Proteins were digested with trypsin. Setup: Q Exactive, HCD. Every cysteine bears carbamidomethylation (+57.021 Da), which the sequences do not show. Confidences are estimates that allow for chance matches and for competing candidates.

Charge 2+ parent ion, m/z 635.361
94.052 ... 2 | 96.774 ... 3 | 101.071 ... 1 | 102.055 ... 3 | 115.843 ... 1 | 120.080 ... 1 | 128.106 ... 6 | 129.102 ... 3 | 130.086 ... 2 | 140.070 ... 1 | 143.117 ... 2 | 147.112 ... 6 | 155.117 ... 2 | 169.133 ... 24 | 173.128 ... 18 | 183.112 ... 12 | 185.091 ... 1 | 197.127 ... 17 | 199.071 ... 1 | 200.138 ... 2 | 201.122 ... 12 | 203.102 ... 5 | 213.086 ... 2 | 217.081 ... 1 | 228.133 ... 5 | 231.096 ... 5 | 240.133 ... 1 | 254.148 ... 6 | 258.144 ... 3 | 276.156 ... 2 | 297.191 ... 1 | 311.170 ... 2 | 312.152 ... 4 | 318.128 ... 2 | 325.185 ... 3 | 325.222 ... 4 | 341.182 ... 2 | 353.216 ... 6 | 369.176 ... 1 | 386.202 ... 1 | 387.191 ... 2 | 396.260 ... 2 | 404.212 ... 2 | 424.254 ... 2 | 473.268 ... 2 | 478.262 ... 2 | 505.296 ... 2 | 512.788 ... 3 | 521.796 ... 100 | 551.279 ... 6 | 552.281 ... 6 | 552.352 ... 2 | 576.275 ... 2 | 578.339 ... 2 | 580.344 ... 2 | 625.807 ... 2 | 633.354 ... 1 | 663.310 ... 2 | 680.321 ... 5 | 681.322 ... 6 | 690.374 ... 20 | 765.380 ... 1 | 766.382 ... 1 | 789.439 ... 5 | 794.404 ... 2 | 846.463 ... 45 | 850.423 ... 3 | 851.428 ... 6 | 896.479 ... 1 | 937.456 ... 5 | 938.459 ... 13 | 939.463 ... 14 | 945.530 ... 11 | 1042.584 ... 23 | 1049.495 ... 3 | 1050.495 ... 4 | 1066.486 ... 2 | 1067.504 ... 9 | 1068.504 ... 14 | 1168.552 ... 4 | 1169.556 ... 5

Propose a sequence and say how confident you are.
- GGIPVGVGQGTTVK (confidence 0.99)

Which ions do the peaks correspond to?
y1 = 147.112, y5 = 505.296, y6 = 633.354, y7 = 690.374, y8 = 789.439, y9 = 846.463, y10 = 945.530, y10²⁺ = 473.268, y11 = 1042.584, y11²⁺ = 521.796, y12²⁺ = 578.339, b3 = 228.133, b4 = 325.185, b5 = 424.254, b7 = 580.344, y1-H2O = 129.102, y1-NH3 = 130.086, y11-H2O²⁺ = 512.788, a3 = 200.138, a4 = 297.191, a5 = 396.260, internal-PV-CO = 169.133, internal-TT-H2O = 185.091, internal-PV = 197.127, internal-TT = 203.102, internal-PVG = 254.148, internal-PVGV = 353.216, immonium Q = 101.071
Likely co-fragmented peptide: VTESGLEFQEK, charge 2, m/z 633.81; its peaks: b2 = 201.122, y2 = 276.156, y3 = 404.212, y4 = 551.279, y5 = 680.321, y7 = 850.423, y8 = 937.456